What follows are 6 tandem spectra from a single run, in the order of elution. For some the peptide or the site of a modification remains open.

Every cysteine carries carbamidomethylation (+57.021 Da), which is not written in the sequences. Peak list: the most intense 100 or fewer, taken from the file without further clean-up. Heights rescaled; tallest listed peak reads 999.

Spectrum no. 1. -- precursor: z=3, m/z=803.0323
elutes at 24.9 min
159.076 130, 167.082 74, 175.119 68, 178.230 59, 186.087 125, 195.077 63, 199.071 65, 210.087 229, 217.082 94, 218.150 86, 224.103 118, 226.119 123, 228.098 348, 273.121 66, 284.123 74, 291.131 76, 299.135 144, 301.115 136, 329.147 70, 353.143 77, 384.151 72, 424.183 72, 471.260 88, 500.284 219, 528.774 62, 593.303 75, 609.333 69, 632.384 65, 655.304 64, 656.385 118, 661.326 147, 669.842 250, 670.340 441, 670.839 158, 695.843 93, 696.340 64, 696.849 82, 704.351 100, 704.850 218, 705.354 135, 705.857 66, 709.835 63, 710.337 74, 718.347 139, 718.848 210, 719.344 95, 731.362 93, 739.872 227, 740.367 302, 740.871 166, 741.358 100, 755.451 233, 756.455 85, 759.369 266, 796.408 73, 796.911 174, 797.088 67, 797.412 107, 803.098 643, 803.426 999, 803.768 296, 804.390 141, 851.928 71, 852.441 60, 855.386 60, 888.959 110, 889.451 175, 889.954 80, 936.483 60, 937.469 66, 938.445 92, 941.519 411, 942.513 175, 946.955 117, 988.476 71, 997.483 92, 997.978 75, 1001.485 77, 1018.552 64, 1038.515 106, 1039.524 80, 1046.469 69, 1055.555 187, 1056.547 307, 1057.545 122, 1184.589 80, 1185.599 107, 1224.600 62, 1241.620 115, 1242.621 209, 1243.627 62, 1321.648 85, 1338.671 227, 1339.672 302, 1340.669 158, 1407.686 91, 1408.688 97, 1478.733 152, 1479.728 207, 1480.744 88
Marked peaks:
| m/z | ion |
|---|---|
| 941.52 | y9 |
| 228.10 | b3-H2O |
| 1339.67 | y13+i |
| 669.84 | y13(2+) |
| 755.45 | y7 |
| 739.87 | y15-H3PO4(2+) |
| 1338.67 | y13 |
| 500.28 | y5 |
| 1479.73 | y15-H3PO4+i |
| 1055.56 | y10 |
| 1340.67 | y13+2i |
| 1478.73 | y15-H3PO4 |
| 661.33 | y13-NH3(2+) |
| 299.14 | b4-H2O |
| 301.12 | internal DGQ |
| 159.08 | b2 |
| 656.39 | y6 |
| 1241.62 | y12 |
| 888.96 | y18-H3PO4(2+) |
| 1185.60 | y11+i |
| 1038.52 | y10-NH3 |
| 704.35 | y14-H3PO4(2+) |
| 1408.69 | y14-H3PO4+i |
| 1407.69 | y14-H3PO4 |
| 1480.74 | y15-H3PO4+2i |
| 471.26 | y9(2+) |
| 218.15 | y2 |
| 1321.65 | y13-NH3 |
| 756.46 | y7+i |
| 1039.52 | y10-NH3+i |
| 1184.59 | y11 |
| 284.12 | internal PGE |
| 796.41 | y16-H3PO4(2+) |
| 1046.47 | b22-H3PO4(2+) |
| 1224.60 | y12-NH3 |
Ranked matches:
#1 ASSATDGQLAS(ph)PGENGEVRPGQAK (confidence 90%)
PTMs: phosphorylation on S11
Elemental formula: C94H156N31O41P
Species: Mus musculus

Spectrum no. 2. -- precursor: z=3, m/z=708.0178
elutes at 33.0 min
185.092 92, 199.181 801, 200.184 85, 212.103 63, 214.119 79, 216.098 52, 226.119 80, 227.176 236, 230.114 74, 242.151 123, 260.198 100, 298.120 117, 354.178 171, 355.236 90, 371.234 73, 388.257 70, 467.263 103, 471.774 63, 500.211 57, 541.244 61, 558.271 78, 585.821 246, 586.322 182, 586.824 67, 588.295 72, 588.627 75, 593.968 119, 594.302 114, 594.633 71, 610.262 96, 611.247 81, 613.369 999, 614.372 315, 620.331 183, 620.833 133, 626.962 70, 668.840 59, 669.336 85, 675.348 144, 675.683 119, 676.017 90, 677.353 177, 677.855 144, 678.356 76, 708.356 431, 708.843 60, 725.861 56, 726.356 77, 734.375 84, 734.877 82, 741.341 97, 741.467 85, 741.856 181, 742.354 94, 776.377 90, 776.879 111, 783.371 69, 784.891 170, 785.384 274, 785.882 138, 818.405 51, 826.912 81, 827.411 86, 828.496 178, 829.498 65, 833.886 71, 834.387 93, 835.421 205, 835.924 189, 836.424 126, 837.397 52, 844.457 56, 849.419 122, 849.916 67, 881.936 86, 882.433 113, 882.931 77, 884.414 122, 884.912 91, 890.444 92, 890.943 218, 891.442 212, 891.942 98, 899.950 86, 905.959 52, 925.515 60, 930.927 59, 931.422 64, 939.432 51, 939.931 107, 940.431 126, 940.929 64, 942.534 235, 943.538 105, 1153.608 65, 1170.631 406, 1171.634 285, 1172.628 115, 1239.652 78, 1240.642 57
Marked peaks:
| m/z | ion |
|---|---|
| 613.37 | y5 |
| 199.18 | a2 |
| 1170.63 | y10 |
| 614.37 | y5+i |
| 1171.63 | y10+i |
| 585.82 | y10(2+) |
| 227.18 | b2 |
| 942.53 | y8 |
| 835.42 | y15-H3PO4(2+) |
| 835.92 | y15-H3PO4(2+)+i |
| 620.33 | y11-H3PO4(2+) |
| 586.32 | y10(2+)+i |
| 828.50 | y7 |
| 677.35 | y12-H3PO4(2+) |
| 354.18 | internal PQQ |
| 784.89 | y14-H3PO4(2+) |
| 677.86 | y12-H3PO4(2+)+i |
| 620.83 | y11-H3PO4(2+)+i |
| 940.43 | y16-NH3(2+)+i |
| 836.42 | y15-H3PO4(2+)+2i |
| 242.15 | internal LQ |
| 884.41 | y15(2+) |
| 1172.63 | y10+2i |
| 939.93 | y16-NH3(2+) |
| 943.54 | y8+i |
| 467.26 | internal PQQI |
| 260.20 | y2 |
| 834.39 | y14(2+)+i |
| 884.91 | y15(2+)+i |
| 355.24 | b3 |
| 741.47 | y6 |
| 200.18 | a2+i |
| 734.38 | y13-H3PO4(2+) |
| 734.88 | y13-H3PO4(2+)+i |
| 226.12 | internal PQ |
| 1239.65 | y11-H3PO4 |
| 558.27 | internal PMNSK |
| 678.36 | y12-H3PO4(2+)+2i |
| 230.11 | internal QT |
| 371.23 | y6(2+) |
| 833.89 | y14(2+) |
| 388.26 | y3 |
| 783.37 | y13(2+) |
| 586.82 | y10(2+)+2i |
| 1153.61 | y10-NH3 |
| 829.50 | y7+i |
| 940.93 | y16-NH3(2+)+2i |
| 212.10 | internal QT-H2O |
| 471.77 | y8(2+) |
| 925.52 | y8-NH3 |
| 216.10 | internal TN |
| 939.43 | y16-H2O(2+) |
Ranked matches:
#1 LLQTTNNS(ph)PMNSKPQQIK (confidence 99%)
PTMs: phosphorylation on S8
Elemental formula: C86H149N26O32PS
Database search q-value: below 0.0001
Species: Mus musculus

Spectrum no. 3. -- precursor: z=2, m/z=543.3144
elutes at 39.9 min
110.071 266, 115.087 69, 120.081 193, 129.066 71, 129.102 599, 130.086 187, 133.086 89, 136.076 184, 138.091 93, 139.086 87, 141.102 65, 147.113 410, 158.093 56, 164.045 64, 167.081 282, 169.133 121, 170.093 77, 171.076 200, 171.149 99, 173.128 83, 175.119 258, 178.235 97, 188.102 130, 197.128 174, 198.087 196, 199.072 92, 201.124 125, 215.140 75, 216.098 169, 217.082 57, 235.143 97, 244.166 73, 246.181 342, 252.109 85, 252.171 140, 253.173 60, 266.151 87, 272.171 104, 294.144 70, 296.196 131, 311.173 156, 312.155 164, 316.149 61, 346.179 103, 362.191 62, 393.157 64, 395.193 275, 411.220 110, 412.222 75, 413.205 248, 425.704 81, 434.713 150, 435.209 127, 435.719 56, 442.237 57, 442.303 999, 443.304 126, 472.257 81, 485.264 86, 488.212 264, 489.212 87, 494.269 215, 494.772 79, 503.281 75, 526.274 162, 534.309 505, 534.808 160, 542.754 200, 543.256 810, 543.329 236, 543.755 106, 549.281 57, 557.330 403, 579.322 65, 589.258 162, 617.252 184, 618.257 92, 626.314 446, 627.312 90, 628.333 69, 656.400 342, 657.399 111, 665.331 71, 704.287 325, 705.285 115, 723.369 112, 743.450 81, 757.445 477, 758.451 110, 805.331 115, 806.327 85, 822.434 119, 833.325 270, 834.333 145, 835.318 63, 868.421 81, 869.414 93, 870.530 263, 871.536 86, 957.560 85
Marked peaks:
| m/z | ion |
|---|---|
| 442.30 | y4 |
| 129.10 | y1-H2O |
| 534.31 | parent-H2O(2+) |
| 757.45 | y7 |
| 626.31 | b6-H2O |
| 147.11 | y1 |
| 557.33 | y5 |
| 246.18 | y2 |
| 656.40 | y6 |
| 870.53 | y8 |
| 413.21 | b4-NH3 |
| 198.09 | b2-H2O |
| 130.09 | y1-NH3 |
| 197.13 | internal PV |
| 216.10 | b2 |
| 312.16 | b3-NH3 |
| 534.81 | parent-H2O(2+)+i |
| 311.17 | b3-H2O |
| 296.20 | internal PVV |
| 188.10 | a2 |
| 443.30 | y4+i |
| 201.12 | internal SL |
| 169.13 | internal PV-CO |
| 822.43 | b8-H2O |
| 723.37 | b7-H2O |
| 657.40 | y6+i |
| 758.45 | y7+i |
| 199.07 | b2-NH3 |
| 627.31 | b6-H2O+i |
| 871.54 | y8+i |
| 957.56 | y9 |
| 173.13 | internal SL-CO |
| 215.14 | internal LT |
| 316.15 | internal TVD |
Ranked matches:
#1 QSLTVDPVVK (confidence 99%)
PTMs: none
Elemental formula: C48H84N12O16
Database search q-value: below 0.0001
Species: Mus musculus

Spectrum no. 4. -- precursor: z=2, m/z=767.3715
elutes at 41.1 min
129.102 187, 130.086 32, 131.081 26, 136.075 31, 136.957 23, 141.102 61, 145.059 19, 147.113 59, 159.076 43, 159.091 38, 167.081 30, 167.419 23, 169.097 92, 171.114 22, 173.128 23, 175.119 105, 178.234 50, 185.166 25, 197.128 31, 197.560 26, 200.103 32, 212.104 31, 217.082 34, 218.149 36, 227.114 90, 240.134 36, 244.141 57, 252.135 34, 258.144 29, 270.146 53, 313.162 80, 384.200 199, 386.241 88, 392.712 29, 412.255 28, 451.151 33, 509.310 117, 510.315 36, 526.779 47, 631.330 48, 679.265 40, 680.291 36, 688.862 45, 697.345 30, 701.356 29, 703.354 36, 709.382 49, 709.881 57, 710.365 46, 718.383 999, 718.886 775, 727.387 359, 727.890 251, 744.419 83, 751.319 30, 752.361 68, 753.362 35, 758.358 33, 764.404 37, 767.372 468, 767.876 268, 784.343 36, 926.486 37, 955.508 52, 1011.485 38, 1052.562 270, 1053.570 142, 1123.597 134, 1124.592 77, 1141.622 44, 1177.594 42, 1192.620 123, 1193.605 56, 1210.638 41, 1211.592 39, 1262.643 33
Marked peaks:
| m/z | ion |
|---|---|
| 718.38 | parent-H3PO4(2+) |
| 718.89 | parent-H3PO4(2+)+i |
| 767.37 | parent(2+) |
| 727.39 | y6-NH3 |
| 1052.56 | y9 |
| 767.88 | parent(2+)+i |
| 384.20 | b4-H3PO4 |
| 1053.57 | y9+i |
| 1123.60 | y10 |
| 1192.62 | y11-H3PO4 |
| 175.12 | y1 |
| 169.10 | internal AP |
| 227.11 | b2-NH3 |
| 744.42 | y6 |
| 313.16 | b3-H3PO4 |
| 1124.59 | y10+i |
| 141.10 | internal AP-CO |
| 244.14 | b2 |
| 955.51 | y8 |
| 631.33 | y5 |
| 526.78 | y9(2+) |
| 159.09 | imm(W) |
| 758.36 | parent-H2O(2+) |
| 200.10 | internal AQ |
| 212.10 | internal PN |
Ranked matches:
#1 SRS(ph)APPNLWAAQR (confidence 90%)
#2 S(ph)RSAPPNLWAAQR (confidence 10%)
Positional isomers that this scan does not fully resolve.
PTMs: phosphorylation on S3
Elemental formula: C63H101N22O21P
Species: Mus musculus

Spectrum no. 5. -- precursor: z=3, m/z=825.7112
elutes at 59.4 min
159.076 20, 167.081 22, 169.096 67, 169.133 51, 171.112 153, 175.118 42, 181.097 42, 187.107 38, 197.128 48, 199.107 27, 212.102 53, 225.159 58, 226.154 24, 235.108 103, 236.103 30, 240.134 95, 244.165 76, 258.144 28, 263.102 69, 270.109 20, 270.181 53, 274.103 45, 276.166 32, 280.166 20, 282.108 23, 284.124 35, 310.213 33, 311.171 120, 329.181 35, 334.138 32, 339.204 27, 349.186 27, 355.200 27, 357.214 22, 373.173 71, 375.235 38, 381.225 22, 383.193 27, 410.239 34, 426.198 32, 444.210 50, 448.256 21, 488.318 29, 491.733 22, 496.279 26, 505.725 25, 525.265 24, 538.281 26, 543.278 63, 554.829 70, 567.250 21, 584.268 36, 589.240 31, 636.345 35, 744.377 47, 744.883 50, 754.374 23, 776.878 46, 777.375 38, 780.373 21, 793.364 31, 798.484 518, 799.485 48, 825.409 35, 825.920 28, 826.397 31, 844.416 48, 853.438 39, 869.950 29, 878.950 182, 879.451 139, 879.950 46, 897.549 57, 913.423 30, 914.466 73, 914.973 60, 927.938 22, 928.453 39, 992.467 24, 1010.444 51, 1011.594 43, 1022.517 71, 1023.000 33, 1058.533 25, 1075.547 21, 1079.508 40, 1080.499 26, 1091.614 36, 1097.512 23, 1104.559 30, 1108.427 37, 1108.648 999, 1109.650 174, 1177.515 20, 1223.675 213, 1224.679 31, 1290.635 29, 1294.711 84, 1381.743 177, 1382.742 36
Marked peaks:
| m/z | ion |
|---|---|
| 878.95 | y16-H3PO4(2+) |
| 879.45 | y16-H3PO4(2+)+i |
| 235.11 | a2 |
| 914.47 | y17-H3PO4(2+) |
| 263.10 | b2 |
| 914.97 | y17-H3PO4(2+)+i |
| 744.88 | y13-H3PO4(2+)+i |
| 744.38 | y13-H3PO4(2+) |
| 879.95 | y16-H3PO4(2+)+2i |
| 175.12 | y1 |
| 334.14 | b3 |
| 793.36 | y13(2+) |
| 538.28 | y9-H3PO4(2+) |
| 927.94 | y16(2+) |
| 1075.55 | y9-H3PO4 |
Ranked matches:
#1 DFASEAPTAPLSDACPLS(ph)PHRR (confidence 90%)
PTMs: phosphorylation on S18
Elemental formula: C102H160N31O37PS
Apparently also in the isolation window: VAVSADPNVPNVIVTR (2+), giving b2 171.11, b3 270.18, y2 276.17, b4 357.21, y3 375.24, y4 488.32, b6 543.28, b8 754.37, y7 798.48, b9 853.44, y8 897.55, y9 1011.59, y10 1108.65, y11 1223.68, y12 1294.71, y13 1381.74

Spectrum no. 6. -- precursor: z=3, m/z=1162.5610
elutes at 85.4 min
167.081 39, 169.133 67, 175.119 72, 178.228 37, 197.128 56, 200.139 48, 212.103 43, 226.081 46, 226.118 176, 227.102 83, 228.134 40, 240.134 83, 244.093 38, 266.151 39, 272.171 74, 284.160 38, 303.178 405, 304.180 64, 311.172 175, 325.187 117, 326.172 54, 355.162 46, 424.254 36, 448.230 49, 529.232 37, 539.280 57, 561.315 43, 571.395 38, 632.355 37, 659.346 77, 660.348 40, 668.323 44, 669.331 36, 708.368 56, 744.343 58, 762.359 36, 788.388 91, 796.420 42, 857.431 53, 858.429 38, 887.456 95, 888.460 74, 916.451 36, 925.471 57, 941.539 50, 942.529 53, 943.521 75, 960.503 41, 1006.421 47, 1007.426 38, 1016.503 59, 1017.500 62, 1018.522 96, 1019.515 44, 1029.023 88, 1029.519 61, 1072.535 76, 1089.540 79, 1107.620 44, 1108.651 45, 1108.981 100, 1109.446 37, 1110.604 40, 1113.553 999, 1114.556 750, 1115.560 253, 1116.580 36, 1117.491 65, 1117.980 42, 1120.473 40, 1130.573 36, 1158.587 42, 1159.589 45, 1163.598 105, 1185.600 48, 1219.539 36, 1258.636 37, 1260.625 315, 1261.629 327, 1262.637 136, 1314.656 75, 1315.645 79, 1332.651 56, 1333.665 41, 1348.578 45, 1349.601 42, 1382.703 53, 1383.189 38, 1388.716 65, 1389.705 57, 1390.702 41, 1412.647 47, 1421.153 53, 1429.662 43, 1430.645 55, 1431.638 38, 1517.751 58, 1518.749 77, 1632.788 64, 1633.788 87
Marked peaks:
| m/z | ion |
|---|---|
| 1113.55 | y9 |
| 1114.56 | y9+i |
| 303.18 | y2 |
| 1261.63 | y10+i |
| 1260.63 | y10 |
| 1115.56 | y9+2i |
| 311.17 | internal PNV |
| 1262.64 | y10+2i |
| 887.46 | y7 |
| 788.39 | y6 |
| 1633.79 | y13+i |
| 659.35 | y5 |
| 1518.75 | y12+i |
| 888.46 | y7+i |
| 175.12 | y1 |
| 1388.72 | y11 |
| 304.18 | y2+i |
| 1632.79 | y13 |
| 1017.50 | y8+i |
| 1016.50 | y8 |
| 1517.75 | y12 |
| 539.28 | internal PVNID |
| 1332.65 | b13-H3PO4 |
| 1430.65 | b13 |
| 326.17 | internal EPV |
| 448.23 | internal PNVH |
| 668.32 | internal PVNIDE |
| 561.32 | internal PNVHI |
| 1333.67 | b13-H3PO4+i |
| 660.35 | y5+i |
| 244.09 | b3-H3PO4 |
| 1431.64 | b13+i |
| 529.23 | y4-NH3 |
| 669.33 | internal PVNIDE+i |
| 762.36 | b8-H3PO4 |
| 424.25 | internal PVNI |
Ranked matches:
#1 S(ph)SSAPNVHINTIEPVNIDEKFPEVELQDQR (confidence 50%)
#2 SSS(ph)APNVHINTIEPVNIDEKFPEVELQDQR (confidence 15%)
#3 SSSAPNVHINT(ph)IEPVNIDEKFPEVELQDQR (confidence 10%)
#4 SS(ph)SAPNVHINTIEPVNIDEKFPEVELQDQR (confidence 10%)
Positional isomers that this scan does not fully resolve.
Species: Mus musculus

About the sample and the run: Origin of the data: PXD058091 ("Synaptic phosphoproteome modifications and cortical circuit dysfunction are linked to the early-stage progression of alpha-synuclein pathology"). Biological source: Mus musculus. Sample conditions: strain: C57; material: sensorimotor cortex homogenate; treatment: monomeric alpha-synuclein (control); time: 3 months post-injection; extract: phosphopeptide enrichment (PolyMAC). Digestion enzyme: trypsin. MS/MS on Orbitrap Fusion Lumos, fragmentation by HCD.